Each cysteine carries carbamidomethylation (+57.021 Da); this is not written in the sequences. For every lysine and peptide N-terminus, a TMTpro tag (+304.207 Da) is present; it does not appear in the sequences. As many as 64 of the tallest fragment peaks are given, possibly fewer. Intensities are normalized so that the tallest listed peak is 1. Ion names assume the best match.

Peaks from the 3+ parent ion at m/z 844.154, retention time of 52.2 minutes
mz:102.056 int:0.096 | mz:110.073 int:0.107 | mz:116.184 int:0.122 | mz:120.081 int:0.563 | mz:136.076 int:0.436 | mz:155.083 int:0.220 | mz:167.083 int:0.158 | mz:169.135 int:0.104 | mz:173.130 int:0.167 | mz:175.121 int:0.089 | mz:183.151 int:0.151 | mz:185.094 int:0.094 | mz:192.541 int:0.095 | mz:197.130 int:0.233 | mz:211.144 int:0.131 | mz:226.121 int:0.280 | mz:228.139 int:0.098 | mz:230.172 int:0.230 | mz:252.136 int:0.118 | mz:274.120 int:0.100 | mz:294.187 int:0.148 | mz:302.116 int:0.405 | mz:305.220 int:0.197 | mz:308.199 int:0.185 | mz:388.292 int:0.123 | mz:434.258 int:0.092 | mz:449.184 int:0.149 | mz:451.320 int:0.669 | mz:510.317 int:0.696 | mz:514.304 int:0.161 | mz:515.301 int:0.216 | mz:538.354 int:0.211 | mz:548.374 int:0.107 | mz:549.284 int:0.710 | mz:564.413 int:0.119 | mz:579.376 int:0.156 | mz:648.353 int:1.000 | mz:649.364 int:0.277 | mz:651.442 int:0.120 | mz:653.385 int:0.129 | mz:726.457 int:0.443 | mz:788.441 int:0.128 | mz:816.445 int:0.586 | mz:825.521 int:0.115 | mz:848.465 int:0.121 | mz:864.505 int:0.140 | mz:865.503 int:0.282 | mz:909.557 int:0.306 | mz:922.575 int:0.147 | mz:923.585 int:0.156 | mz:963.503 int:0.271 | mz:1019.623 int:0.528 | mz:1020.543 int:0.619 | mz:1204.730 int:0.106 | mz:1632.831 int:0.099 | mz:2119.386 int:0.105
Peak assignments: y1 at 451.320, y2 at 579.376, y3 at 726.457, y4 at 825.521, y5 at 922.575, y6 at 1019.623, y6²⁺ at 510.317, b1 at 434.258, b2 at 549.284, b3 at 648.353, b5 at 816.445, b6 at 963.503, b7 at 1020.543, int(GP) at 155.083, int(PS-H2O) at 167.083, int(VP-CO) at 169.135, int(PL-CO) at 183.151, int(PS) at 185.094, int(VP) at 197.130, int(PL) at 211.144, int(GPP) at 252.136, int(PPL) at 308.199, E immonium at 102.056, F immonium at 120.081, y5 isotope at 923.585
Candidate: EDVPAFGPPLPSPPVFQK
Confidence in the match: 90%
Mods: only the fixed ones | Monoisotopic mass: 2529.4128 Da | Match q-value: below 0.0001 | Source protein: Rap1 GTPase-activating protein 2 (Rap1gap2, Q5SVL6) | Measured neutral mass: 2529.440 Da | Order not shown by the fragments: P4-A5, P8-S12

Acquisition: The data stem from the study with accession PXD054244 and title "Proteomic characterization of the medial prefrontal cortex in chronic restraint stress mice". Sample from Mus musculus. Sample details: material: medial prefrontal cortex. Digestion protease: trypsin. Measured on Orbitrap Fusion Lumos.